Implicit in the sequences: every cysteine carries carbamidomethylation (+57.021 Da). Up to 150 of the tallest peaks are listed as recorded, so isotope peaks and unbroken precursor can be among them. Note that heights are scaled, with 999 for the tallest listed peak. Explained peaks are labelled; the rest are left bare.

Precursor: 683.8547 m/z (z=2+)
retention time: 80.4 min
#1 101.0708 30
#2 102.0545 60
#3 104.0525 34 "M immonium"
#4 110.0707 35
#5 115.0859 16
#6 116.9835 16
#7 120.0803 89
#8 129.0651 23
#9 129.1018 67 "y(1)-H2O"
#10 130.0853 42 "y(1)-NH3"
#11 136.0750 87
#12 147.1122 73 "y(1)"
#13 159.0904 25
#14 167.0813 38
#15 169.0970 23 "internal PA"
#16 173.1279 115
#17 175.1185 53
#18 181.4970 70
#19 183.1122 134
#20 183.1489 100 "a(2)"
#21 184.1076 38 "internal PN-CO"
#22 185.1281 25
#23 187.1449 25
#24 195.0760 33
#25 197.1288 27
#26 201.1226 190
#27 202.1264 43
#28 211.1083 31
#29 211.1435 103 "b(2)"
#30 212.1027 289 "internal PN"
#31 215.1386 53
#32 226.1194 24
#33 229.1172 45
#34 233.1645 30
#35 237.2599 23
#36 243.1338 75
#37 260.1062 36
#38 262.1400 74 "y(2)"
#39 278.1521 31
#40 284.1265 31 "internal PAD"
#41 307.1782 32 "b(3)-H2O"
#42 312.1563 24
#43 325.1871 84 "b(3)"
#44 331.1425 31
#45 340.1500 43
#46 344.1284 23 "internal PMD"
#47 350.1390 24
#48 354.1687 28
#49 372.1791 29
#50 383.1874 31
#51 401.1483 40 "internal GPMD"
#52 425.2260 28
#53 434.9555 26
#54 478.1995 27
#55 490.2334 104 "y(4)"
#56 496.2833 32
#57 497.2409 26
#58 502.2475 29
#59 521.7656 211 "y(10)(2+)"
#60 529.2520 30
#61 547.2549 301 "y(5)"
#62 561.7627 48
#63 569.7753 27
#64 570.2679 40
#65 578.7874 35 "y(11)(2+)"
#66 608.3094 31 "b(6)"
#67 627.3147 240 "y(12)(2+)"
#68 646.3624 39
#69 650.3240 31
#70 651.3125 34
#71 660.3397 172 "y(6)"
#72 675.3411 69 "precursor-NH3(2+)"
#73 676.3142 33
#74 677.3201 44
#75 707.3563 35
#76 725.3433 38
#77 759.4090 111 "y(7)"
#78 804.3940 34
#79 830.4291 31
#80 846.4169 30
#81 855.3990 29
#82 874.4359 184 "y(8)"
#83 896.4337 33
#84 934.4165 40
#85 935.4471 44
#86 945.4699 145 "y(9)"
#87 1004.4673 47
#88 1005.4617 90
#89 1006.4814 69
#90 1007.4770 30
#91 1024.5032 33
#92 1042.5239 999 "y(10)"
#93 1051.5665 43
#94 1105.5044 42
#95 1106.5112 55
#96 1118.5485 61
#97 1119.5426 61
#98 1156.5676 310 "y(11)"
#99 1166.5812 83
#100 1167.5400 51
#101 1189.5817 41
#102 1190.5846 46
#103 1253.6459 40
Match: LPNPADVLGPMDK - high
Modifications: none; Calculated mass: 1365.6962 Da; Share of listed intensity explained: 55%; Backbone bonds with an ion: 11 of 12; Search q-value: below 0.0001; Protein match: Calmodulin (TGME49_257680, A0A125YYD4); Neutral mass: 1365.695 Da; Order not fixed by the main ion series: P10-M11

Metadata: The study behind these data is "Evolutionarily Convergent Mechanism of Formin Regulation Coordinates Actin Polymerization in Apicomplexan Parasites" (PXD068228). The sample derives from Toxoplasma gondii ME49. Conditions of this sample: strain: ME49; extract: in-gel tryptic digest. Digested with trypsin. Instrument used: Orbitrap Eclipse.